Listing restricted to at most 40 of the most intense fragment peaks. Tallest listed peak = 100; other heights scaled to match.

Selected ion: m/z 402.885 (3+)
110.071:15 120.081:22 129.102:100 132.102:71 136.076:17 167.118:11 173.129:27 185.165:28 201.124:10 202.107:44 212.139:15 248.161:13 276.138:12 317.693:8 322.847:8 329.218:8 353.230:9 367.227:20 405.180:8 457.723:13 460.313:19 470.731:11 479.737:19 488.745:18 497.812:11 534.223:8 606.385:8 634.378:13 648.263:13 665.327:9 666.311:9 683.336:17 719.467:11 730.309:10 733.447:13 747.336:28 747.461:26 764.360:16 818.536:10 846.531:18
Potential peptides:
1. M[+15.9949]KEENVKTVL (confidence 0.99)
Modified residues: oxidation on M1
Elemental formula: C51H91N13O18S
Explained intensity: 33%
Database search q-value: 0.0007
From protein: Carbamoyl-phosphate synthase [ammonia], mitochondrial (CPS1, P31327)
Order not fixed by the main ion series: M1-K2, K7-T8
Identified fragments: [(132.102, "y1"), (212.139, "b2-CH4SO"), (276.138, "b2"), (329.218, "internal-VKT"), (405.180, "b3"), (460.313, "y4"), (479.737, "b8-H2O 2+"), (488.745, "b8 2+"), (534.223, "b4"), (648.263, "b5"), (683.336, "b6-CH4SO"), (730.309, "b6-NH3"), (747.336, "b6")]

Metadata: Organism of origin: Homo sapiens. These are peptides measured without any protease digest. Peptides were fragmented with HCD and the spectra were recorded on Orbitrap Fusion Lumos.